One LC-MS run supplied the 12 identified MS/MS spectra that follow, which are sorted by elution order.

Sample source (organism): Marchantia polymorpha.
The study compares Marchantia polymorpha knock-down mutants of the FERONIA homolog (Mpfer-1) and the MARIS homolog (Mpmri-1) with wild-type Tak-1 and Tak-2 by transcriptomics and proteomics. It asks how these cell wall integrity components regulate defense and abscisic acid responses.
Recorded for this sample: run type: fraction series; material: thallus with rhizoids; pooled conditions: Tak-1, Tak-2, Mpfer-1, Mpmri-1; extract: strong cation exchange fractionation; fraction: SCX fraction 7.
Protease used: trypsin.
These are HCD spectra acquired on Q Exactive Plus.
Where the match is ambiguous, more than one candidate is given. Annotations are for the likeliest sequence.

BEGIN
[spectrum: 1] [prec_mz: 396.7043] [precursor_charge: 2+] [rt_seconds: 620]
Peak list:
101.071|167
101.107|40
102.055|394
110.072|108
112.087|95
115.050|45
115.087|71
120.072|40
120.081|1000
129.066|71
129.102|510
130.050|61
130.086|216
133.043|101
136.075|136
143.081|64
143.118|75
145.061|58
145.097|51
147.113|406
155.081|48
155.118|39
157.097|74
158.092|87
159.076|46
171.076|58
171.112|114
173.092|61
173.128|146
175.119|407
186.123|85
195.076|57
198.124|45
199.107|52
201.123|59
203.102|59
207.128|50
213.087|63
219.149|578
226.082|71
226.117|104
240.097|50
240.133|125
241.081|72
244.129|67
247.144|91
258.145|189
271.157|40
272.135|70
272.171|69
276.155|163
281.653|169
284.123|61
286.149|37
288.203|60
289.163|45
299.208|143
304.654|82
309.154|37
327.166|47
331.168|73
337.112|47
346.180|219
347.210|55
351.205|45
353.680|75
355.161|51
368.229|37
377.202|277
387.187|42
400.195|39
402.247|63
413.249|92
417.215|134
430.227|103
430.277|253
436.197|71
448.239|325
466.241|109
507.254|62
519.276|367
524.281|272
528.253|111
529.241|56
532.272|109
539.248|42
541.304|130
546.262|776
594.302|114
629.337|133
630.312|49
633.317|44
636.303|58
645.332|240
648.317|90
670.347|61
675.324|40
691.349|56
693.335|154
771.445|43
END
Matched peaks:
- 129.102: a2
- 175.119: y1
- 693.335: y6
- 629.337: y6-CH4SO
- 226.117: b3-H2O
- 112.087: imm R-NH3
- 158.092: y1-NH3
- 157.097: b2
- 436.197: y3
- 272.135: y2-NH3
- 244.129: b3
- 289.163: y2
- 675.324: y6-H2O
Candidates, best first:
1. VGSIM(+15.99)NR [fairly high]
Mods: oxidation on M5
Further peaks fit a co-eluting peptide: KGLNQEAATEK, charge 3, m/z 396.88; its peaks: y1 147.113, b2 186.123, y2 276.155, b3 299.208, y3 377.202, b4 413.249, y4 448.239, y5 519.276, b5 541.304, y6 648.317, b6 670.347

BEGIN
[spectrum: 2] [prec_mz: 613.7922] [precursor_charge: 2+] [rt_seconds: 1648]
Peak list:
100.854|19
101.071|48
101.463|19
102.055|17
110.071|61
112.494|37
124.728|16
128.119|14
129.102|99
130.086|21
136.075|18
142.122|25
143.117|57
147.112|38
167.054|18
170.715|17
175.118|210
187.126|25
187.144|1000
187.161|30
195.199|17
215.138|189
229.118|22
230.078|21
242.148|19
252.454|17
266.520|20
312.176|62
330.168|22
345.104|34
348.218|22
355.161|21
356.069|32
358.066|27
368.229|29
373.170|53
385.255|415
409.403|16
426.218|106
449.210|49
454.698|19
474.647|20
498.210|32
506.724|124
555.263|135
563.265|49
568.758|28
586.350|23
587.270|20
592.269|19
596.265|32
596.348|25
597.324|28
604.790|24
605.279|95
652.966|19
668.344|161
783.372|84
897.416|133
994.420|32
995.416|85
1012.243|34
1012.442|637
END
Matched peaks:
- 187.144: a2
- 1012.442: y8
- 175.118: y1
- 215.138: b2
- 668.344: y5
- 555.263: y4
- 897.416: y7
- 506.724: y8(2+)
- 426.218: y3
- 605.279: prec-NH3(2+)
- 995.416: y8-NH3
- 783.372: y6
- 312.176: y2
- 110.071: imm H
- 563.265: y9(2+)
- 449.210: y7(2+)
- 345.104: int DND
- 498.210: y8-NH3(2+)
- 994.420: y8-H2O
- 604.790: prec-H2O(2+)
- 330.168: b3
- 229.118: int ID
- 230.078: int DN
- 102.055: imm E
Candidates, best first:
1. TIDNDLENHR [high]
Mods: none

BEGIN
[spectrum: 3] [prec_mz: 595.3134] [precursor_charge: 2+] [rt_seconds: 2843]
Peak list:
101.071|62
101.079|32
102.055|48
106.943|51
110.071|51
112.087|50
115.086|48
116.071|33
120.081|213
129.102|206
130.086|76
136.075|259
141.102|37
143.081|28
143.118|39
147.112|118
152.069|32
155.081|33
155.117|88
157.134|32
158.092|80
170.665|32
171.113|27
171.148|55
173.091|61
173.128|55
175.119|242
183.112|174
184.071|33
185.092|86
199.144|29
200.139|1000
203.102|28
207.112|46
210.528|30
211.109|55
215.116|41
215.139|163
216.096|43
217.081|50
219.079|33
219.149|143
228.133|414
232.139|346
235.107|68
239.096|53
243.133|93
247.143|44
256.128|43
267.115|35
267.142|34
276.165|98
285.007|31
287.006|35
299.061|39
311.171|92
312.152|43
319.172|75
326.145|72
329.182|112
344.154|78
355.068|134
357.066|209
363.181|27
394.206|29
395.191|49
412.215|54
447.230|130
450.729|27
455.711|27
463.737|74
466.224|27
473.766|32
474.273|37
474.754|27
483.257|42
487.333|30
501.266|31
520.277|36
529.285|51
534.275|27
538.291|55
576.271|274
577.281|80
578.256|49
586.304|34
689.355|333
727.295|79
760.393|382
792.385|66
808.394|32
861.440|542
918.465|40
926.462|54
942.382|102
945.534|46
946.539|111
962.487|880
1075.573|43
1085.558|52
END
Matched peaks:
- 200.139: a2
- 962.487: y9
- 861.440: y8
- 228.133: b2
- 760.393: y7
- 232.139: y2
- 689.355: y6
- 576.271: y5
- 175.119: y1
- 215.139: int LT
- 447.230: y4
- 329.182: b3
- 243.133: int IE
- 311.171: b3-H2O
- 185.092: int TT-H2O
- 158.092: y1-NH3
- 319.172: y3
- 101.071: imm Q
- 173.091: int TA
- 211.109: b2-NH3
- 538.291: y10(2+)
- 412.215: b4-H2O
- 529.285: y10-H2O(2+)
- 112.087: imm R-NH3
- 102.055: imm E
- 1075.573: y10
- 216.096: int QS
- 312.152: b3-NH3
- 483.257: b5-H2O
- 215.116: y2-NH3
- 586.304: prec-H2O(2+)
- 155.081: int TA-H2O
- 501.266: b5
- 203.102: int TT
Candidates, best first:
1. NLTTAIEQSGR [high]
Mods: none

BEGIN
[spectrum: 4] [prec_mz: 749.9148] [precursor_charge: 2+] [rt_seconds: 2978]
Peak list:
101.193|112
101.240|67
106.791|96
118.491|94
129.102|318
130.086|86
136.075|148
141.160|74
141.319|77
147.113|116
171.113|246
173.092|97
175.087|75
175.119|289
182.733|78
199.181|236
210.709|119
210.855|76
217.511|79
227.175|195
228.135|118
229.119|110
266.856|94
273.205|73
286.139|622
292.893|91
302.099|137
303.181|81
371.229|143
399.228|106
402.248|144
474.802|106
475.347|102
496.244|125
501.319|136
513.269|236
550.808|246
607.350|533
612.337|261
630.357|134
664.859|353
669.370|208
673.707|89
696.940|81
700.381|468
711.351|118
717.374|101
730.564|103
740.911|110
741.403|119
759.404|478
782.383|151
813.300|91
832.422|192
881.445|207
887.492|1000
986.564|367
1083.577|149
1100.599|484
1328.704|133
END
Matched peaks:
- 887.492: y7
- 286.139: b3
- 607.350: y10(2+)
- 1100.599: y9
- 759.404: y6
- 700.381: y12(2+)
- 986.564: y8
- 664.859: y11(2+)
- 175.119: y1
- 612.337: b6
- 550.808: y9(2+)
- 171.113: b2
- 513.269: b5
- 1083.577: y9-NH3
- 402.248: y3
- 371.229: a4
- 501.319: y4
- 630.357: y5
- 1328.704: y11
- 496.244: b5-NH3
- 741.403: prec-NH3(2+)
- 228.135: int LN
- 229.119: int DL
- 740.911: prec-H2O(2+)
- 399.228: b4
- 303.181: y2
Candidates, best first:
1. VADLNVKEEVVQR [high]
Mods: none

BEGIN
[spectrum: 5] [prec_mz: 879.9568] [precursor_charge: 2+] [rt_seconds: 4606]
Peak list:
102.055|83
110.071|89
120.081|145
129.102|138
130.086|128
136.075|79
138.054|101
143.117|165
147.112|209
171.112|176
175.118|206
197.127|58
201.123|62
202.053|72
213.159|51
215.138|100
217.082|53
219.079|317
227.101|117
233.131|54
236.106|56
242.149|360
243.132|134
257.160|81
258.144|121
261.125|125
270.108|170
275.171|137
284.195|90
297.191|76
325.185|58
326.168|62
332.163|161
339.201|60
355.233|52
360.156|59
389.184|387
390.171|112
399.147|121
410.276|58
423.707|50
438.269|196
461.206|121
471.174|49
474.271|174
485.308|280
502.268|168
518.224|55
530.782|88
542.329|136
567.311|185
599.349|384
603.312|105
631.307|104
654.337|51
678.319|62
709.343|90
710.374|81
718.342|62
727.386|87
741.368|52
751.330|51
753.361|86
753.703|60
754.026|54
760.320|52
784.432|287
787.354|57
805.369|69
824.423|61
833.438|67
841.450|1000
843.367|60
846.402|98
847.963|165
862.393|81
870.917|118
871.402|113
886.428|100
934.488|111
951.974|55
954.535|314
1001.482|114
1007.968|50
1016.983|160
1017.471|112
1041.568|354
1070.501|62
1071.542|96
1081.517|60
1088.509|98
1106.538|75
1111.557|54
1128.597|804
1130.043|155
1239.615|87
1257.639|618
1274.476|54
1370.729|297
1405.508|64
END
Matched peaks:
- 841.450: y9
- 1128.597: y12
- 1257.639: y13
- 389.184: b4
- 599.349: y6
- 242.149: b3
- 1041.568: y11
- 219.079: int AM(+15.99)
- 954.535: y10
- 1370.729: y14
- 784.432: y8
- 485.308: y4
- 147.112: y1
- 438.269: b5-CH4SO
- 567.311: b6-CH4SO
- 171.112: b2
- 474.271: a5
- 502.268: b5
- 143.117: a2
- 332.163: int IAM(+15.99)
- 129.102: y1-H2O
- 275.171: y2
- 542.329: y5
- 243.132: int LE
- 130.086: y1-NH3
- 261.125: int M(+15.99)L
- 258.144: y2-NH3
- 461.206: int AM(+15.99)LE
- 390.171: int M(+15.99)LE
- 603.312: a6
- 631.307: b6
- 215.138: int LE-CO
- 102.055: imm E
- 710.374: y7-NH3
- 257.160: y2-H2O
- 805.369: b8
- 201.123: int SL
- 718.342: b7
- 824.423: y9-NH3
- 339.201: int PLQ
- 325.185: b4-CH4SO
- 233.131: int M(+15.99)L-CO
- 217.082: int ES
Candidates, best first:
1. GIAM(+15.99)LESSLGGQGGPLQK [high]
Mods: oxidation on M4
Source protein: Mitochondrial fission 1 protein (Mp_5g02260, A0AAF6BE34)

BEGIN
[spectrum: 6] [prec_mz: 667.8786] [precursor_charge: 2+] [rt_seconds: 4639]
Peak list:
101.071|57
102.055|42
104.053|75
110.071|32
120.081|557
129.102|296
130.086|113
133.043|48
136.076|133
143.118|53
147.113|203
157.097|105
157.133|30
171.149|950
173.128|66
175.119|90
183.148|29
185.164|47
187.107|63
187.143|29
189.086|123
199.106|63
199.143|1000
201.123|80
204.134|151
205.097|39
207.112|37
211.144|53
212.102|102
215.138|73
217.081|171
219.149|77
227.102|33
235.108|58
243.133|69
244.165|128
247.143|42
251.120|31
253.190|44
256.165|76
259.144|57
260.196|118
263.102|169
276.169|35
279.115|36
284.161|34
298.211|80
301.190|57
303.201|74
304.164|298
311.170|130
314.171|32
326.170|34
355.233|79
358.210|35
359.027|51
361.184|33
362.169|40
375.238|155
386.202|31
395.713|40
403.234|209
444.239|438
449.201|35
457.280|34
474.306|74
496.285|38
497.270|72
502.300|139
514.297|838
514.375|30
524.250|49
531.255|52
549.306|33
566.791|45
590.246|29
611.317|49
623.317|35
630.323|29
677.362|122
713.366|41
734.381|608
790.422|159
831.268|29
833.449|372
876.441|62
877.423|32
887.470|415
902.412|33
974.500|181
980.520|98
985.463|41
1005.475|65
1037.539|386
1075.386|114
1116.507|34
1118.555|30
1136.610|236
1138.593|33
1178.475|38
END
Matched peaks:
- 199.143: b2
- 171.149: a2
- 514.297: y5
- 734.381: y7
- 120.081: imm F
- 1037.539: y10
- 833.449: y8
- 304.164: int VGF
- 129.102: y1-H2O
- 1136.610: y11
- 403.234: int VVGF
- 147.113: y1
- 204.134: y2
- 502.300: b5
- 136.076: imm Y
- 311.170: int PNV
- 677.362: y6
- 130.086: y1-NH3
- 157.097: int VG
- 212.102: int PN
- 980.520: y9
- 298.211: b3
- 355.233: b4
- 219.149: int FV-CO
- 256.165: int VVG
- 303.201: y3
- 474.306: a5
- 497.270: y5-NH3
- 187.107: y2-NH3
- 247.143: int FV
- 205.097: int GF
- 361.184: int GFVG
Candidates, best first:
1. VVVGFVGYPNVGK [high]
Mods: none

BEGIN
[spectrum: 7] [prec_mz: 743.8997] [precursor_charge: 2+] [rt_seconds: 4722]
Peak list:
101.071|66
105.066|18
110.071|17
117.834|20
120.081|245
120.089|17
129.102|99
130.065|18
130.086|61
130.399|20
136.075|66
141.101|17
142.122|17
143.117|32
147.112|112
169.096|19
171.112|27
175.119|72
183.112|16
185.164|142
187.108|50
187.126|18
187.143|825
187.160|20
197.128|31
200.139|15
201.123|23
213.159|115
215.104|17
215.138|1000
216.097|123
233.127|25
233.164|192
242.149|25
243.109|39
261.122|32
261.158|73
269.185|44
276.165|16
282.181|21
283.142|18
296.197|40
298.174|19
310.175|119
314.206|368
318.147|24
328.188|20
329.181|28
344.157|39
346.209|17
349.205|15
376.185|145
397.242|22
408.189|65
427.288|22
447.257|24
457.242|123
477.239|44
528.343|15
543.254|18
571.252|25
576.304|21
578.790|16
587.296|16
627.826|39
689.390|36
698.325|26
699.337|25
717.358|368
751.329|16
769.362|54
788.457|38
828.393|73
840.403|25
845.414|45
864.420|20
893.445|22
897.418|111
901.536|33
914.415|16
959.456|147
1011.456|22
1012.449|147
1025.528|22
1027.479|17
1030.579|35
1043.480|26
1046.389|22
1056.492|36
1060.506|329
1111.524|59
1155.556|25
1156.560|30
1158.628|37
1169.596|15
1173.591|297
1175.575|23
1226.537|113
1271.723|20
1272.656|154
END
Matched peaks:
- 215.138: b2
- 187.143: a2
- 717.358: y5
- 314.206: b3
- 1060.506: y8
- 1173.591: y9
- 120.081: imm F
- 1272.656: y10
- 959.456: y7
- 185.164: int LV-CO
- 216.097: int TN
- 457.242: y3
- 310.175: y2
- 213.159: int LV
- 147.112: y1
- 129.102: y1-H2O
- 828.393: y6-NH3
- 101.071: imm Q
- 136.075: imm Y
- 408.189: int PYF
- 130.086: y1-NH3
- 845.414: y6
- 296.197: b3-H2O
- 344.157: int TNQ
- 243.109: int NQ
- 627.826: y10-H2O(2+)
- 261.122: int PY
- 197.128: b2-H2O
- 1156.560: y9-NH3
- 329.181: int LTN
- 1043.480: y8-NH3
- 233.127: int PY-CO
- 571.252: int PYFY
- 427.288: b4
- 587.296: y9(2+)
- 578.790: y9-NH3(2+)
Candidates, best first:
1. TLVLTNQPYFYK [high]
Mods: none

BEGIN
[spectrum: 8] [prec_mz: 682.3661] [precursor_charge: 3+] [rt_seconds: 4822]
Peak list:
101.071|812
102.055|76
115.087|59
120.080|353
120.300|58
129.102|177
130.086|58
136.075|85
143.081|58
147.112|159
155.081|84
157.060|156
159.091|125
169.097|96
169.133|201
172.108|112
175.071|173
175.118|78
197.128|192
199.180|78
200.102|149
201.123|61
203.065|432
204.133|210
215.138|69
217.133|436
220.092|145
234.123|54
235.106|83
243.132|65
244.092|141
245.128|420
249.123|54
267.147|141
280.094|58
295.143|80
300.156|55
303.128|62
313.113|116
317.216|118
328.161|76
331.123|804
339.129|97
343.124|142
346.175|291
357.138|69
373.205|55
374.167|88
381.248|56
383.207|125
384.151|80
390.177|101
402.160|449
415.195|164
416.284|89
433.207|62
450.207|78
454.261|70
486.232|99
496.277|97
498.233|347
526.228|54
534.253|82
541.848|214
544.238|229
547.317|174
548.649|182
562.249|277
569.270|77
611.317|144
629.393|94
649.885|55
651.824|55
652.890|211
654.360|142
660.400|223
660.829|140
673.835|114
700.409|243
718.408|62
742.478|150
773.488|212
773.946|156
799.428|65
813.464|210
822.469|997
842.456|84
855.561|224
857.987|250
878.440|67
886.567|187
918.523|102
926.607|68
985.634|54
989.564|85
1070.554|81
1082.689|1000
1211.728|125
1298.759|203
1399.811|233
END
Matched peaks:
- 1082.689: y10
- 822.469: y15(2+)
- 101.071: imm Q
- 331.123: b3
- 402.160: b4
- 217.133: int PF-CO
- 203.065: b2
- 245.128: int PF
- 120.080: imm F
- 346.175: int PFT
- 562.249: int PFTSE
- 857.987: y16(2+)
- 700.409: y13(2+)
- 1399.811: y13
- 660.400: y6
- 541.848: y10(2+)
- 773.488: y7
- 813.464: y15-H2O(2+)
- 1298.759: y12
- 169.133: int PV-CO
- 197.128: int PV
- 886.567: y8
- 129.102: y1-H2O
- 547.317: y5
- 175.071: a2
- 147.112: y1
- 773.946: y14(2+)
- 200.102: int QA
- 244.092: int DQ
- 1211.728: y11
- 313.113: b3-H2O
- 172.108: int QA-CO
- 169.097: int AP
- 374.167: a4
- 384.151: b4-H2O
- 102.055: imm E
- 303.128: a3
- 433.207: int PFTS
- 130.086: y1-NH3
- 649.885: y12(2+)
- 249.123: int FT
- 985.634: y9
Candidates, best first:
1. SDQAPFTSEPVLLLNGTKK [high]
Mods: none

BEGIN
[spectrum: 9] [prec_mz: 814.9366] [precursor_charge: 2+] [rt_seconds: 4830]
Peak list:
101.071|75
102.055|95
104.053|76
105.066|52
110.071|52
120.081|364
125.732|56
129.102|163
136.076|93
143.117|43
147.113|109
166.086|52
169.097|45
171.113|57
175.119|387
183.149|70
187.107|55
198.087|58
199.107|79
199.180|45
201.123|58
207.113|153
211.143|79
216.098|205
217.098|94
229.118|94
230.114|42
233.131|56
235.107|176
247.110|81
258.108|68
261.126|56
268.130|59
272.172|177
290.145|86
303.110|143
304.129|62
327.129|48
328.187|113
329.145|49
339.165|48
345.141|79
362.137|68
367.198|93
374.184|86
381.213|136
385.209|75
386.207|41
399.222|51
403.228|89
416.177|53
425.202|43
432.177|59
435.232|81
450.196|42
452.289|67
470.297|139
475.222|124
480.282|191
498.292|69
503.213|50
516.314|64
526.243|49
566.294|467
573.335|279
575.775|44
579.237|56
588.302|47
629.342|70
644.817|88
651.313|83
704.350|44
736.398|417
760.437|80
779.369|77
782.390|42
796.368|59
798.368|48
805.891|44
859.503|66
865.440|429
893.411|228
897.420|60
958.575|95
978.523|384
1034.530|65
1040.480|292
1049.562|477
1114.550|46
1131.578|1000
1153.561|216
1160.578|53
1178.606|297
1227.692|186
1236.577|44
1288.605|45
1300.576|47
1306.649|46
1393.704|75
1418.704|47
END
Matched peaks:
- 1131.578: y10
- 566.294: y10(2+)
- 175.119: y1
- 120.081: imm F
- 480.282: b5-H2O
- 470.297: a5
- 381.213: b4-H2O
- 102.055: imm E
- 211.143: b2
- 385.209: int PTSV
- 101.071: imm Q
- 183.149: a2
- 498.292: b5
- 1034.530: y9
- 399.222: b4
- 1114.550: y10-NH3
Candidates, best first:
1. LPTSVPPEVSAFTQR [fairly high]
Mods: none
Further peaks fit a co-eluting peptide: FSSQEALEYGLIDR, charge 2, m/z 814.40; its peaks: b2 235.107, y2 290.145, y3 403.228, b4 450.196, y4 516.314, y5 573.335, b5 579.237, y6 736.398, y7 865.440, y8 978.523, y9 1049.562, y10 1178.606

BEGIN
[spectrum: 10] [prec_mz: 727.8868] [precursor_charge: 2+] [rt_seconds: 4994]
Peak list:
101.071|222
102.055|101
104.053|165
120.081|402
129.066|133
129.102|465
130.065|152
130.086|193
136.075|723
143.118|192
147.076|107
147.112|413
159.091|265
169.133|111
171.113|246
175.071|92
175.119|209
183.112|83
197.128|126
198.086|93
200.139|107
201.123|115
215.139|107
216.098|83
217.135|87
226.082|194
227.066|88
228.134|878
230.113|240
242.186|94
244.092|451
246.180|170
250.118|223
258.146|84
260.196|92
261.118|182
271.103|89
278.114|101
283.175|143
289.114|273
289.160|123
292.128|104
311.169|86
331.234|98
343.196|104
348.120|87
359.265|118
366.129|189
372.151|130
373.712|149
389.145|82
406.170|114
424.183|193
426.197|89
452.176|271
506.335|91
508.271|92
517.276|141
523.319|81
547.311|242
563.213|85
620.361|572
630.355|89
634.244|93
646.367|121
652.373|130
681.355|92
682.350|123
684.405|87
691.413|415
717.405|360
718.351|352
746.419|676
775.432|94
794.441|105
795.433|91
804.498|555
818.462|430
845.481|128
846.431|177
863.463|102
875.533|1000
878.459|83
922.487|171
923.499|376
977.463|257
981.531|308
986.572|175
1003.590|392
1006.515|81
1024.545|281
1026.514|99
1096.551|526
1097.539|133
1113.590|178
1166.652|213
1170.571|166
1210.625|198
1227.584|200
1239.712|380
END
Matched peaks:
- 875.533: y8
- 136.075: imm Y
- 804.498: y7
- 129.102: y1-H2O
- 691.413: y6
- 147.112: y1
- 120.081: imm F
- 1003.590: y9
- 289.114: b3
- 452.176: b4
- 101.071: imm Q
- 1166.652: y10
- 130.086: y1-NH3
- 424.183: a4
- 261.118: a3
- 986.572: y9-NH3
- 246.180: y2
- 359.265: y3
- 406.170: int NYQ
- 147.076: a2
- 634.244: b6-NH3
- 175.071: b2
- 506.335: y4
- 271.103: b3-H2O
- 563.213: b5-NH3
Candidates, best first:
1. SSNYQALANFIVK [high]
Mods: none
Source protein: DUF676 domain-containing protein (AXG93_1217s1260, A0A176VSU3)

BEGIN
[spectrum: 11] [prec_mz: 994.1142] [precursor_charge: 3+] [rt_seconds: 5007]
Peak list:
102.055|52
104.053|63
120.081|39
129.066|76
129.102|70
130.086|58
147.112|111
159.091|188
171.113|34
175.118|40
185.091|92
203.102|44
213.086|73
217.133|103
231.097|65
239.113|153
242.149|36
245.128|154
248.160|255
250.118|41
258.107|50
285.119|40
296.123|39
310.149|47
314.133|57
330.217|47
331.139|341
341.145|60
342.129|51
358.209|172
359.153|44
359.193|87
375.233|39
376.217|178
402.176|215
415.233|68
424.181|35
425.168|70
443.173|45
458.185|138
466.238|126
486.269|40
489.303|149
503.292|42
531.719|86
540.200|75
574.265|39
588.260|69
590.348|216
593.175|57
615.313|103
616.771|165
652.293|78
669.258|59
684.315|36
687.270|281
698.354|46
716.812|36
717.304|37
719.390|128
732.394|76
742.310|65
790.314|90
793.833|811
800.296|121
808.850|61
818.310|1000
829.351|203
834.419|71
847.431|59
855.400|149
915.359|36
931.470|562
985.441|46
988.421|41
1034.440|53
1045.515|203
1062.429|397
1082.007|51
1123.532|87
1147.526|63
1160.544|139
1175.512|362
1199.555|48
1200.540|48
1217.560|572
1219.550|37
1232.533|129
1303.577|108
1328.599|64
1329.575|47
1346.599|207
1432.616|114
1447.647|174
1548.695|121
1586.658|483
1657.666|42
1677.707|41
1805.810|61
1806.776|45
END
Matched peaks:
- 818.310: b7
- 1217.560: y11
- 931.470: y8
- 1062.429: b9
- 1175.512: b10
- 687.270: b6
- 248.160: y2
- 590.348: y5
- 1346.599: y12
- 1045.515: y9
- 376.217: y3
- 1447.647: y13
- 358.209: y3-H2O
- 616.771: b11(2+)
- 245.128: int PF
- 239.113: b2
- 489.303: y4
- 1160.544: y10
- 458.185: b8(2+)
- 1232.533: b11
- 719.390: y6
- 466.238: y8(2+)
- 800.296: b7-H2O
- 1548.695: y14
- 1432.616: b13
- 147.112: y1
- 1303.577: b12
- 217.133: int PF-CO
- 615.313: int PFIGAE
- 185.091: int PD-CO
- 790.314: a7
- 359.193: y3-NH3
- 531.719: b9(2+)
- 652.293: b12(2+)
- 129.066: int GA
- 540.200: b5
- 213.086: int PD
- 834.419: y7
- 129.102: y1-H2O
- 588.260: b10(2+)
- 415.233: int PFIG
- 231.097: int ET
- 1328.599: y12-H2O
- 1147.526: y21(2+)
- 104.053: imm M
- 808.850: b15-H2O(2+)
- 1805.810: y17
- 669.258: b6-H2O
- 130.086: y1-NH3
- 1034.440: a9
- 102.055: imm E
- 342.129: int PDE
- 1082.007: y20(2+)
- 258.107: int GAE
- 1200.540: y11-NH3
- 1199.555: y11-H2O
- 310.149: b3
- 1329.575: y12-NH3
- 443.173: int PDET
- 203.102: int TT
- 359.153: int GAET
- 988.421: prec-NH3(3+)
- 486.269: int PFIGA
- 120.081: imm F
- 716.812: b13(2+)
- 684.315: int PDETLQ
- 242.149: int LQ
- 915.359: b8
- 171.113: int IG
Candidates, best first:
1. THADDFMPFIGAETTEGDNPDETLQTK [high]
Mods: none
Source protein: OTU domain-containing protein (AXG93_2318s1250, A0A176VN84)

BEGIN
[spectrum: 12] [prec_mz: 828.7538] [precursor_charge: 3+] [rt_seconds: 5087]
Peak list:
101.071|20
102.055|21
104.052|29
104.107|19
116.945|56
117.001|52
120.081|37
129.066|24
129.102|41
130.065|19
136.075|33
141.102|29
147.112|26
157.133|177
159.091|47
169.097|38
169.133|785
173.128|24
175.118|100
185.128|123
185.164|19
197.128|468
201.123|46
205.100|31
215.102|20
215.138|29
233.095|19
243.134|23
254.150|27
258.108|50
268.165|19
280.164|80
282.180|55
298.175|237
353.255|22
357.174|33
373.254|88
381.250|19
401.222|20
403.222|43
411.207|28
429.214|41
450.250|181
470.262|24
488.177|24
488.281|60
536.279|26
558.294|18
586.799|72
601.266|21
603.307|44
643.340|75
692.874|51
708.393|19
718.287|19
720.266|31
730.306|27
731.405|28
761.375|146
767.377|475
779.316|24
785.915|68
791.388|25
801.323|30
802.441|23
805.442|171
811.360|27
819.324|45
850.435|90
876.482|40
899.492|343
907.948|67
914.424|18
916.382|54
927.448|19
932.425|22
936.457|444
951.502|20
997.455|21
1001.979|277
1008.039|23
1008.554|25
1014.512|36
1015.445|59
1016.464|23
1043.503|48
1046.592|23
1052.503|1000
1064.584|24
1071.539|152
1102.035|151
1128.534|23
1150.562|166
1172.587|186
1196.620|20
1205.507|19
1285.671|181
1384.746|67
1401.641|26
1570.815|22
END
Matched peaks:
- 1052.503: y19(2+)
- 169.133: int PV-CO
- 767.377: b8-H2O
- 197.128: int PV
- 936.457: y17(2+)
- 899.492: y8
- 1001.979: y18(2+)
- 298.175: int PVT
- 1172.587: y11
- 1285.671: y12
- 450.250: y8(2+)
- 157.133: a2
- 1150.562: y21(2+)
- 1071.539: y10
- 1102.035: y20(2+)
- 185.128: b2
- 175.118: y1
- 850.435: y15(2+)
- 373.254: y3
- 280.164: int PVT-H2O
- 643.340: y12(2+)
- 586.799: y11(2+)
- 785.915: y14(2+)
- 1384.746: y13
- 907.948: y16(2+)
- 488.281: y4
- 282.180: b3
- 692.874: y13(2+)
- 1043.503: y19-H2O(2+)
- 159.091: imm W
- 201.123: int VT
- 603.307: y5
- 429.214: int PVTM
- 169.097: int AP
- 1014.512: y9
- 205.100: int TM-CO
- 215.138: int LT
- 141.102: int AP-CO
- 104.052: imm M
- 731.405: y6
- 536.279: y10(2+)
- 173.128: int VT-CO
- 488.177: int GDEW
- 802.441: y7
- 353.255: a4
- 1570.815: y14
- 102.055: imm E
- 601.266: int PVTMGD
- 215.102: int DV
- 233.095: int TM
- 381.250: b4
- 927.448: y17-H2O(2+)
- 268.165: int APV
- 914.424: b9
Candidates, best first:
1. LAPVTMGDEWVLTGDPAKDDVVR [high]
Mods: none